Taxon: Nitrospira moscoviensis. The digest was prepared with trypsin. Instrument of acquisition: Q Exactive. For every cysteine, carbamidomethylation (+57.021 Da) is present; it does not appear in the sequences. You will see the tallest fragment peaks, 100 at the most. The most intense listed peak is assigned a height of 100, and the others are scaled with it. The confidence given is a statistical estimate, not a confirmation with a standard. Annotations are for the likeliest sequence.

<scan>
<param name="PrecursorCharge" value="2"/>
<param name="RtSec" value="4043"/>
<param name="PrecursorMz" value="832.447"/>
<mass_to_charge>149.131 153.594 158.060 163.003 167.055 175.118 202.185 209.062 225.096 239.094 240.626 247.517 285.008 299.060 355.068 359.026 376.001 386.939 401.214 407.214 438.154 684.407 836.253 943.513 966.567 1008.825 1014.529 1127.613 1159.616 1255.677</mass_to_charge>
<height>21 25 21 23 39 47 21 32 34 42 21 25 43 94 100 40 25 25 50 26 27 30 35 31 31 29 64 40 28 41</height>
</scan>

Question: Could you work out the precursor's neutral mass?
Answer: 1662.879 Da, where the mass equals 2 times (m/z − 1.00728).

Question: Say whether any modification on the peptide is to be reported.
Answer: The answer is no.

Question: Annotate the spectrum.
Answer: y1 at 175.12, y3 at 401.21, y6 at 684.41, y8 at 943.51, y9 at 1014.53, y10 at 1127.61, y11 at 1255.68

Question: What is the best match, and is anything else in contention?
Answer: LASHQLAQMLGIPER, probability 99%